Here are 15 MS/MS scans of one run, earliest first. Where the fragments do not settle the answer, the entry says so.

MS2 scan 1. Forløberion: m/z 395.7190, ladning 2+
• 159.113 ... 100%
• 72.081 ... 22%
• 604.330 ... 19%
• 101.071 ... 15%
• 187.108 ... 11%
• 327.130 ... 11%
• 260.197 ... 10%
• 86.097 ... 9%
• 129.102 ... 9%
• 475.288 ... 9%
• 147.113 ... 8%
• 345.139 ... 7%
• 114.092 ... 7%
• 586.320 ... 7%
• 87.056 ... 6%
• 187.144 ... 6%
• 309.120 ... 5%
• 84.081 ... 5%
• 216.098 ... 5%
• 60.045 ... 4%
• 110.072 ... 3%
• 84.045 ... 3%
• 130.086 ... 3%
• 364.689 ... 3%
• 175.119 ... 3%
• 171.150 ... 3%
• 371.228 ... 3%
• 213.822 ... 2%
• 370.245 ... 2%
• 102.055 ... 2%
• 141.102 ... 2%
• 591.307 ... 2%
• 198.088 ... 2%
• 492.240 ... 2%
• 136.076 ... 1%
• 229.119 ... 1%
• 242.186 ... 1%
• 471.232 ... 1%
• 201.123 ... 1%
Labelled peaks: 60.045 (a(1)), 72.081 (V immonium), 84.045 (E-H2O immonium), 84.081 (K-NH3 immonium), 86.097 (L/I immonium), 101.071 (Q immonium), 102.055 (E immonium), 129.102 (y(1)-H2O), 130.086 (y(1)-NH3), 147.113 (y(1)), 159.113 (a(2)), 187.108 (b(2)), 198.088 (internal-SQ-H2O), 201.123 (internal-VE-CO), 216.098 (internal-SQ), 229.119 (internal-VE), 242.186 (y(2)-H2O), 260.197 (y(2)), 327.130 (internal-ESQ-H2O), 345.139 (internal-ESQ), 370.245 (y(3)-H2O), 371.228 (y(3)-NH3), 475.288 (y(4)), 586.320 (y(5)-H2O), 604.330 (y(5))
Proposed sequence: SVESQLK (likely, 65%); or something else (long shot, 35%)

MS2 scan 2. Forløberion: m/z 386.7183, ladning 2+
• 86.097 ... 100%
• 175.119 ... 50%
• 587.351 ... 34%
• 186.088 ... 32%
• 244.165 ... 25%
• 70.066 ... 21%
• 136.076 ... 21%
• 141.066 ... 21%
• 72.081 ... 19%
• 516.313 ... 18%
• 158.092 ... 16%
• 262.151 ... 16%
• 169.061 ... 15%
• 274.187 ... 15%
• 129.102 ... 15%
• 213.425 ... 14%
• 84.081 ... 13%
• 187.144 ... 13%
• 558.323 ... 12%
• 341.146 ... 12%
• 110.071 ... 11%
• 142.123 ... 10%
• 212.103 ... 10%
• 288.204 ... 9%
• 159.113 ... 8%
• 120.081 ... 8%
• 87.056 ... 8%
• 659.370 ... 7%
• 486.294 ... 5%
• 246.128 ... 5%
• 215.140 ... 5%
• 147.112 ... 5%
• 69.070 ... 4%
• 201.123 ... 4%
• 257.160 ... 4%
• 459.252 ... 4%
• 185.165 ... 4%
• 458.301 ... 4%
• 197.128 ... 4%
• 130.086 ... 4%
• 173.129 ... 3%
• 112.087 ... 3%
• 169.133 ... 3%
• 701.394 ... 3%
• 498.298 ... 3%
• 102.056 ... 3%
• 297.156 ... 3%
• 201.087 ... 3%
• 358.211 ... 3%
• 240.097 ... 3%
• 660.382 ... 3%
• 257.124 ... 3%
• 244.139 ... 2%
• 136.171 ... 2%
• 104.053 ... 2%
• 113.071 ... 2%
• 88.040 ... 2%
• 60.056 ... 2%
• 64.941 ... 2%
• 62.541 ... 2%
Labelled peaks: 72.081 (V immonium), 86.097 (L/I immonium), 87.056 (N immonium), 102.056 (E immonium), 112.087 (R-NH3 immonium), 158.092 (a(2)), 169.061 (b(2)-NH3), 175.119 (y(1)), 186.088 (b(2)), 201.087 (internal-AE), 240.097 (b(3)-NH3), 257.124 (b(3)), 257.160 (y(2)-NH3), 274.187 (y(2)), 498.298 (y(4)-H2O), 516.313 (y(4)), 587.351 (y(5)), 701.394 (y(6))
Proposed sequence: ANAEIVR (likely, 80%); or something else (long shot, 20%)

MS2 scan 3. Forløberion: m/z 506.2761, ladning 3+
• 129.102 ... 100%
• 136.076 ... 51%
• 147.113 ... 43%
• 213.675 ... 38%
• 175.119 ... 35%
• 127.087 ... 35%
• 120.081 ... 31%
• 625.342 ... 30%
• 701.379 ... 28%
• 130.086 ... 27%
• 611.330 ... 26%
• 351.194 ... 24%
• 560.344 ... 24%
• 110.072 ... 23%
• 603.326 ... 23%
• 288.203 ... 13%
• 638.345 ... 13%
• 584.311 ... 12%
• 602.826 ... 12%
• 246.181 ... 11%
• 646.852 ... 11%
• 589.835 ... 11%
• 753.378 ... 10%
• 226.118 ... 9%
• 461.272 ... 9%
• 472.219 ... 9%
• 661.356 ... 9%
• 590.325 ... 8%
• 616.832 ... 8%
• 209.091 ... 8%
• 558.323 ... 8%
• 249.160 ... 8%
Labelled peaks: nothing assigned
Proposed sequence: no reliable match

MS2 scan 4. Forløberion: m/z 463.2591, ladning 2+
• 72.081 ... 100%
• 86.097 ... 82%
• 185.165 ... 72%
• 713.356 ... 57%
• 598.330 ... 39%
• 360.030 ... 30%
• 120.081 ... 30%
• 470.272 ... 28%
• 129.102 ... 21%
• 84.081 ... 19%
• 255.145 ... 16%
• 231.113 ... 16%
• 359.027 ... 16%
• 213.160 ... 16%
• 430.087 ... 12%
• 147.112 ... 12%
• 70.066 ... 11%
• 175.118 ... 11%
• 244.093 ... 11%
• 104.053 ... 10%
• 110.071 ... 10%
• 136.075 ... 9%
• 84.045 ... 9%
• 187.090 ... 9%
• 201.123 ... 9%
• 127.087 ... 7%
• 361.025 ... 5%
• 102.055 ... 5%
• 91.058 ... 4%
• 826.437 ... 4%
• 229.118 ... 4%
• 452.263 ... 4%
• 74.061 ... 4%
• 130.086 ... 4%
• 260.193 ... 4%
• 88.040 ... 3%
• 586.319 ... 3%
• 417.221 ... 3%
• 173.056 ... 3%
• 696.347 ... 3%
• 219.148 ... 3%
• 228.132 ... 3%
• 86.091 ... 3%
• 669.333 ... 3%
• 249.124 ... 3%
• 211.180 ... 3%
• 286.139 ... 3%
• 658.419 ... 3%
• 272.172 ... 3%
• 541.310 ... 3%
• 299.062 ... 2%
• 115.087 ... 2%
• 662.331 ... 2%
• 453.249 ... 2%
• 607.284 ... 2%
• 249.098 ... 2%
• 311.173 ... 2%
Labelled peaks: 70.066 (P immonium), 72.081 (V immonium), 74.061 (T immonium), 86.097 (L/I immonium), 88.040 (D immonium), 173.056 (internal-DG), 175.118 (y(1)), 185.165 (a(2)), 201.123 (internal-LD-CO), 213.160 (b(2)), 229.118 (internal-LD), 244.093 (internal-DGA), 255.145 (y(2)-NH3), 272.172 (y(2)), 286.139 (internal-LDG), 452.263 (y(4)-H2O), 453.249 (y(4)-NH3), 470.272 (y(4)), 541.310 (y(5)), 598.330 (y(6)), 713.356 (y(7)), 826.437 (y(8))
Proposed sequence: VLDGAPTPR (near certain, 99%)

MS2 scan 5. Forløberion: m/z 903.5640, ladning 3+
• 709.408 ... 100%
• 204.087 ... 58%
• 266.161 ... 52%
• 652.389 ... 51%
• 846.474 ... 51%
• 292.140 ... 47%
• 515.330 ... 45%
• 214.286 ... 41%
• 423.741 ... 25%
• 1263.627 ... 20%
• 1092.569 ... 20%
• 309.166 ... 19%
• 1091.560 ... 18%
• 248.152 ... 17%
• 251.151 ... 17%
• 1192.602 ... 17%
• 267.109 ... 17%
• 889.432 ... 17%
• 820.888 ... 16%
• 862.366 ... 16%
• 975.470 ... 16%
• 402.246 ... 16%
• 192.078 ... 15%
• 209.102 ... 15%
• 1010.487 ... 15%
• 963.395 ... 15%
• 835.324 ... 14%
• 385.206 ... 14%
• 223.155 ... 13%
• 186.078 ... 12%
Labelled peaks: nothing assigned
Proposed sequence: none found

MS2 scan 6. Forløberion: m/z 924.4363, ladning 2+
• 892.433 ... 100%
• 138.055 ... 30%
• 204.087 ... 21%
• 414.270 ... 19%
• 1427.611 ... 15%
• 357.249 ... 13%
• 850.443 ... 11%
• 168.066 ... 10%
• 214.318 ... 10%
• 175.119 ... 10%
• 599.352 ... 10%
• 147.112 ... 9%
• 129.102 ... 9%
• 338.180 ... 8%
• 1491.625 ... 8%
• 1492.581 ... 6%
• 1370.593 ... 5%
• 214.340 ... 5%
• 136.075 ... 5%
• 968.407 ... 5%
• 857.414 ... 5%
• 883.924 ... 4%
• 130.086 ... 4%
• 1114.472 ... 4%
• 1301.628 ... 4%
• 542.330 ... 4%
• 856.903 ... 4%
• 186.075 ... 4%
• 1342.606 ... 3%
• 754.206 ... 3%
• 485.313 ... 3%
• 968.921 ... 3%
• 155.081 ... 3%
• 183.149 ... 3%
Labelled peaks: nothing assigned
Proposed sequence: none found

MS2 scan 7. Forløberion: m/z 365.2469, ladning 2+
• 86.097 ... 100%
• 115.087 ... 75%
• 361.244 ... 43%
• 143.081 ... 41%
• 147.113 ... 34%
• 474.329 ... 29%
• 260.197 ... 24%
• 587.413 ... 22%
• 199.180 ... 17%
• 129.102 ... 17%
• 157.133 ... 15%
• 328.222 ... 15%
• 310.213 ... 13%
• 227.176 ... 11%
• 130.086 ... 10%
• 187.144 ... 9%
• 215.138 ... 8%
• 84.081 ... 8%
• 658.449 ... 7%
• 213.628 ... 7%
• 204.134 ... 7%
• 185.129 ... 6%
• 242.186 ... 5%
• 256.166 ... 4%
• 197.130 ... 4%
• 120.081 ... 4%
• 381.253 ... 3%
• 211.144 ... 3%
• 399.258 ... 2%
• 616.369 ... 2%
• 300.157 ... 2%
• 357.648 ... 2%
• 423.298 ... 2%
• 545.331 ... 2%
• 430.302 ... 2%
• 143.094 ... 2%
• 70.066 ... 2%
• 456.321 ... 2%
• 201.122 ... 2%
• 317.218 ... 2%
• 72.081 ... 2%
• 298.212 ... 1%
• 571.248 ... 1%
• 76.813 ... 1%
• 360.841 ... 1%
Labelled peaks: nothing assigned
Proposed sequence: no peptide assigned

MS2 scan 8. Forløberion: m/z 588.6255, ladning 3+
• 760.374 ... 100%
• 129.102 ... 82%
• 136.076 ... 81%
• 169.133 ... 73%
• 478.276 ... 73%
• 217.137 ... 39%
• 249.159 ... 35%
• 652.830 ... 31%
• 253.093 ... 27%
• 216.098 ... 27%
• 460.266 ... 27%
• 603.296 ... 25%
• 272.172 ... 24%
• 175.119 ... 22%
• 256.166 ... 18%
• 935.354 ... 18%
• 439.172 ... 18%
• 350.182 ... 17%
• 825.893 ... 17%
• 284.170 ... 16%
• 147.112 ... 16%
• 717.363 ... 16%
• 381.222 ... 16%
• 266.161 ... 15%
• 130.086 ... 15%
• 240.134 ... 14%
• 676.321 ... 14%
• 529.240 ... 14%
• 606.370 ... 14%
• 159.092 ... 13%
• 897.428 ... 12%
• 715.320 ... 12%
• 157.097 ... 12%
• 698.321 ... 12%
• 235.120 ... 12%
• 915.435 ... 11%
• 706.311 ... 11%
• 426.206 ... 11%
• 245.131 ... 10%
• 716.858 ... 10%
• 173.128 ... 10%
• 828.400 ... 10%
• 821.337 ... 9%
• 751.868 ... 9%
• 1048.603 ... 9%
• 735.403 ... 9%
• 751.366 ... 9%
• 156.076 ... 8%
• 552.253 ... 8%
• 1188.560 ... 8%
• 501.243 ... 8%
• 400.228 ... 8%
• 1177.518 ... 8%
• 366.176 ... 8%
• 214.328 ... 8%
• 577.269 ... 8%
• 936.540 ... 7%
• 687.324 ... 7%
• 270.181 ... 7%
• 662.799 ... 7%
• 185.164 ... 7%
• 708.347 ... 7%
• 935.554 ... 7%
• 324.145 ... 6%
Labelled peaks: nothing assigned
Proposed sequence: none found
Seems to contain ions of: YLDHWLSLEKPPHK (3+), giving 147.112 (y(1)), 284.170 (y(2)), 381.222 (y(3)), 478.276 (y(4)), 529.240 (b(4)), 606.370 (y(5)), 715.320 (b(5)), 828.400 (b(6)), 915.435 (b(7))

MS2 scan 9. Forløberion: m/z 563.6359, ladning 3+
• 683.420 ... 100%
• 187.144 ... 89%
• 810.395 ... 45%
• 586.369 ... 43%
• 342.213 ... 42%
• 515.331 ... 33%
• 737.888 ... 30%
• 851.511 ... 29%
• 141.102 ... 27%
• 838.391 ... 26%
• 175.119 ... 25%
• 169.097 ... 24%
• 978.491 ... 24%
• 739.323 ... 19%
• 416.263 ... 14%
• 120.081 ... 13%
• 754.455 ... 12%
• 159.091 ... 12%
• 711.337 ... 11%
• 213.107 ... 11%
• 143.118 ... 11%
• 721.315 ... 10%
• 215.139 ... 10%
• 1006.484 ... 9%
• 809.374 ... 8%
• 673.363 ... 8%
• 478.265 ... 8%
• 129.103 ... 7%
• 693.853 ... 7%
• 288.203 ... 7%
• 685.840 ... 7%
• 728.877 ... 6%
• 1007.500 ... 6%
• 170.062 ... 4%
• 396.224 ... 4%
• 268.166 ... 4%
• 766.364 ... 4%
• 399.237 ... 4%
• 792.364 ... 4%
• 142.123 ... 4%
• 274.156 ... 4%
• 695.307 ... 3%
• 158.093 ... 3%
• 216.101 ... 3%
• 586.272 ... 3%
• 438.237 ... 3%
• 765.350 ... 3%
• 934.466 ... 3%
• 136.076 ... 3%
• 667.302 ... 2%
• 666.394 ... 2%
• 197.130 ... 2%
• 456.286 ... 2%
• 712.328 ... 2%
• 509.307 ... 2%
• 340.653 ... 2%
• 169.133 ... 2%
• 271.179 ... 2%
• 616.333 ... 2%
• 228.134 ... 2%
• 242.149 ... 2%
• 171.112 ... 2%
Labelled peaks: 136.076 (Y immonium), 158.093 (y(1)-NH3), 175.119 (y(1)), 268.166 (internal-APV), 342.213 (y(6) 2+), 509.307 (internal-PVPSK), 586.369 (y(5)), 666.394 (y(6)-NH3), 683.420 (y(6)), 754.455 (y(7)), 978.491 (a(9)), 1006.484 (b(9))
Proposed sequence: LYNTDLNTAPVPSKR (long shot, 35%); or something else (likely, 65%)

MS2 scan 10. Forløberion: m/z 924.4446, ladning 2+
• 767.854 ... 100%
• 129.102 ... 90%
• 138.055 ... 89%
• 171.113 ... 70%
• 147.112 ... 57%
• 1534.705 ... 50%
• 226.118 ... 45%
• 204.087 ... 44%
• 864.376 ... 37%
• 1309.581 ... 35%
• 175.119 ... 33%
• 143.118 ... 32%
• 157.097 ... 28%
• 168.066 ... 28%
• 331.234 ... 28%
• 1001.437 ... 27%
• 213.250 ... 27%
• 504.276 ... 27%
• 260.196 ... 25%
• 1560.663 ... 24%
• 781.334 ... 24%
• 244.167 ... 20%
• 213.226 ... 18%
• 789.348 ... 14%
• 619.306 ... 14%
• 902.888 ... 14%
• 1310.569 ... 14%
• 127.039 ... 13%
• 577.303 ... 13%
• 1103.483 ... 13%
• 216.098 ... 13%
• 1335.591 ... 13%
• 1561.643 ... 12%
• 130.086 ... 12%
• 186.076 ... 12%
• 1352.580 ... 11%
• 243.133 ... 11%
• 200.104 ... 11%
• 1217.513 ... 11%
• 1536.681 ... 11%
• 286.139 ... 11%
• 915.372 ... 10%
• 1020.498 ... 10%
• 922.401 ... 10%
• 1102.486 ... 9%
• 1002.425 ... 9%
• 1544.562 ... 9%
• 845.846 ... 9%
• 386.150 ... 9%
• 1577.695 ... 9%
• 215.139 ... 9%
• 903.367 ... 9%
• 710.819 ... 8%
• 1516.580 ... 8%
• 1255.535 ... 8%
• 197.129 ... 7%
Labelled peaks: nothing assigned
Proposed sequence: unidentified

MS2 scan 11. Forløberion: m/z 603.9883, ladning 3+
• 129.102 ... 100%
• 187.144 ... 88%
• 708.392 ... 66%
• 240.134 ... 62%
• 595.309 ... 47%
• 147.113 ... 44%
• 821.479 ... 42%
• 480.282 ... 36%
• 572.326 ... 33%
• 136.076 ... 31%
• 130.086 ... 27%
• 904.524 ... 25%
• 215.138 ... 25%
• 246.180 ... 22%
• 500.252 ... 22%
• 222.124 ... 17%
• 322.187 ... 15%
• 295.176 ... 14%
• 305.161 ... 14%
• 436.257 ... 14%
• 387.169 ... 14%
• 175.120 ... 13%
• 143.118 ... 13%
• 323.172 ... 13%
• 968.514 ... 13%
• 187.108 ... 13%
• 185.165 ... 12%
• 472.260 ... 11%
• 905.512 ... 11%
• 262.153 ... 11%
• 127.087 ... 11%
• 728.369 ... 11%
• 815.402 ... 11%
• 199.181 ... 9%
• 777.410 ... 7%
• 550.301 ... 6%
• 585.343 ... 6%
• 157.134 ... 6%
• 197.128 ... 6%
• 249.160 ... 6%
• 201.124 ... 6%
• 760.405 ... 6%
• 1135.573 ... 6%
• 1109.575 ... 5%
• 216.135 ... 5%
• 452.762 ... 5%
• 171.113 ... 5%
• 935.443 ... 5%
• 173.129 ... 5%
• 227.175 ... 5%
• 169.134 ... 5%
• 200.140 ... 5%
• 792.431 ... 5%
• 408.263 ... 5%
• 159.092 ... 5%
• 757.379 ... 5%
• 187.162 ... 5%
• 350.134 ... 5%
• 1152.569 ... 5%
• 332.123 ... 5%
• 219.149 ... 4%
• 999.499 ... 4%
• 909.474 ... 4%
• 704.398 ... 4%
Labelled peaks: nothing assigned
Proposed sequence: no reliable match

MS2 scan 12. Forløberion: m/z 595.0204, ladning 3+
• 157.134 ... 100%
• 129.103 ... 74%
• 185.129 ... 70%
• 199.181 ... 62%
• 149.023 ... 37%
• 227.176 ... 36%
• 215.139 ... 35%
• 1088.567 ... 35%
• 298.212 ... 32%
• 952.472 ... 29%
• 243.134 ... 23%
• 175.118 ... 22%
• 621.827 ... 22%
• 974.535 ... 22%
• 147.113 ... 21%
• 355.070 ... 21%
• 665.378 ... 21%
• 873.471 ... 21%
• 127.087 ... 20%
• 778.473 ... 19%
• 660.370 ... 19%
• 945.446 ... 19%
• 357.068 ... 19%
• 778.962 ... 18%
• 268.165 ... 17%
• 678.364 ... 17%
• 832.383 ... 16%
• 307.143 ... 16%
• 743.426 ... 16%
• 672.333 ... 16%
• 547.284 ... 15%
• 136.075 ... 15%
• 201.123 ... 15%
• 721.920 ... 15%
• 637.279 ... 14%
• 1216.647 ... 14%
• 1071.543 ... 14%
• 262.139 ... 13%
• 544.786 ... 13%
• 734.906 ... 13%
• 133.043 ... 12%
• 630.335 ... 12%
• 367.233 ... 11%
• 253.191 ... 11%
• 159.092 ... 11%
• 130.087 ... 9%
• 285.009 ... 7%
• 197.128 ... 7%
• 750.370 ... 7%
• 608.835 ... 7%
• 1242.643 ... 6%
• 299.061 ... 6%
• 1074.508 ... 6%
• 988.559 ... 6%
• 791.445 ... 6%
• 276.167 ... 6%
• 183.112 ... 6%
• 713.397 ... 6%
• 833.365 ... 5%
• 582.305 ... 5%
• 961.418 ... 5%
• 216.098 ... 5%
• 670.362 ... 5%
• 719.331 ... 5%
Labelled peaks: nothing assigned
Proposed sequence: not identified

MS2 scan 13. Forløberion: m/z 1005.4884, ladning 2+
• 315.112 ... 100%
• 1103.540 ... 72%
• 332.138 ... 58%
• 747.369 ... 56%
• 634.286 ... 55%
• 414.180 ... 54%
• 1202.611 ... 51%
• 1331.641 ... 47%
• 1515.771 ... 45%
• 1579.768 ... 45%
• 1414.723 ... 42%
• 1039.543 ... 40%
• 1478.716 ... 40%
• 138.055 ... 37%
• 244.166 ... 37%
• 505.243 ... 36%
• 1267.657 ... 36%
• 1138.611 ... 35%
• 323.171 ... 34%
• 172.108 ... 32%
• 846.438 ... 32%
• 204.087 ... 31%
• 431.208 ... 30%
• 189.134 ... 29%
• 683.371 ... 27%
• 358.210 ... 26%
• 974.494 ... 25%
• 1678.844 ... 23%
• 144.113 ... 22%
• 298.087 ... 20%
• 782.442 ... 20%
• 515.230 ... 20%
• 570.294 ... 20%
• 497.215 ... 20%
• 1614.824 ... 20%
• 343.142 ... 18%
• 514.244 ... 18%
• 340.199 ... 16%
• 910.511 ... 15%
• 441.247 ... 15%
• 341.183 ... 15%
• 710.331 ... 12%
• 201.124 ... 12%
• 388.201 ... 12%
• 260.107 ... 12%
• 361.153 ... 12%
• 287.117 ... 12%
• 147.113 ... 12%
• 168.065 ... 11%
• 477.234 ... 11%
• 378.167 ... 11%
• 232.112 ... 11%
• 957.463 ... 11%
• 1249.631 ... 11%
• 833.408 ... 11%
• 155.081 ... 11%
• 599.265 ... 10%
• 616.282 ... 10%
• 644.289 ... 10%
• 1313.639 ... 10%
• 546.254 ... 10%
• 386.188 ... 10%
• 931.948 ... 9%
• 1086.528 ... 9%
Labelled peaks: nothing assigned
Proposed sequence: not identified

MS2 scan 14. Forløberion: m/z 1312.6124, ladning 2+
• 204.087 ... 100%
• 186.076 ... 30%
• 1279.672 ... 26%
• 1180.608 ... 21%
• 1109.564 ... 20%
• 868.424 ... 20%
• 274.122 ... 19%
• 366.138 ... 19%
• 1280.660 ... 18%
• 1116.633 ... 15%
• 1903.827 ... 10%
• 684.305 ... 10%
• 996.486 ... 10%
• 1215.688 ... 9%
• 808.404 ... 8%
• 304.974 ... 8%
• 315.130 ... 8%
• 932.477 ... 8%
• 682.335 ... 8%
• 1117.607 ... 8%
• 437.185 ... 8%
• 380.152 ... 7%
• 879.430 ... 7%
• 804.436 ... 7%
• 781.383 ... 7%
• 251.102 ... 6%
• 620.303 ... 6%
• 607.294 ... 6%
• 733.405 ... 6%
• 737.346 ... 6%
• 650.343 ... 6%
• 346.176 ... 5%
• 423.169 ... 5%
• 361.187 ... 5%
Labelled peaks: nothing assigned
Proposed sequence: no reliable match

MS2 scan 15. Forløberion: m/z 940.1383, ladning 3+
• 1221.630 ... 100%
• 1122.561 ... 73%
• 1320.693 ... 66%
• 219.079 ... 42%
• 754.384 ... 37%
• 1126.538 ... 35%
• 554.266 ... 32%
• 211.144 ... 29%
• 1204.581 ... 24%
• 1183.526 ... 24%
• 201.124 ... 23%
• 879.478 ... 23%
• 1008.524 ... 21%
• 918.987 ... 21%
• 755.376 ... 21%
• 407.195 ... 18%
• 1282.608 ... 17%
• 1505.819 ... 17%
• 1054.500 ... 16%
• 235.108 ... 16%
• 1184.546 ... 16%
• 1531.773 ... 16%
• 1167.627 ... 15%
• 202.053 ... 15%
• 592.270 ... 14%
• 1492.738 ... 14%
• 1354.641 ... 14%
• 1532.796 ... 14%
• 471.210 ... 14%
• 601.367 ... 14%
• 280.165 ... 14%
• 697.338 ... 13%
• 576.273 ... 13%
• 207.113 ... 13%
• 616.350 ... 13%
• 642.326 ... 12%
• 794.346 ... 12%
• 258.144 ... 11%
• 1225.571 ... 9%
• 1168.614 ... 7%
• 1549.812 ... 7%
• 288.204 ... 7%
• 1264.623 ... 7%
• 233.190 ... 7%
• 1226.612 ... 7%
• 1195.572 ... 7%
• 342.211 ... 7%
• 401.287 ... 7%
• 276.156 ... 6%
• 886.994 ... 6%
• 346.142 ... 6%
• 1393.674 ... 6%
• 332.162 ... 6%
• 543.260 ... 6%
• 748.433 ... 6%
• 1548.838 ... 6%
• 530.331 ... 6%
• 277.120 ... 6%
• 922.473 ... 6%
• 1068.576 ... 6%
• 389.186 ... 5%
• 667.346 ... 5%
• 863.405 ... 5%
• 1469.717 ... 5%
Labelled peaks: 201.124 (b(2)), 258.144 (y(2)-H2O), 276.156 (y(2)), 280.165 (b(3)-H2O), 389.186 (y(3)-H2O), 407.195 (y(3)), 554.266 (y(4)), 667.346 (y(5)), 754.384 (y(6)), 863.405 (y(13)-H2O 2+), 1126.538 (y(8)), 1195.572 (y(20)-H2O 2+), 1204.581 (b(12)), 1354.641 (y(10))
Proposed sequence: VTPLPGTGHSQEFLEVWWSIFMEK (very likely, 90%)

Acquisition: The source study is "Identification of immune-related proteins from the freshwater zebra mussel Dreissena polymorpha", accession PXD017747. Sample species: Dreissena polymorpha. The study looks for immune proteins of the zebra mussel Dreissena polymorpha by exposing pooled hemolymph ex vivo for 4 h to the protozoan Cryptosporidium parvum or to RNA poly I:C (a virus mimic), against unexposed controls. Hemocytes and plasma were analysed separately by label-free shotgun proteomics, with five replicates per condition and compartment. Protease for the digest: trypsin. Run on Q Exactive HF.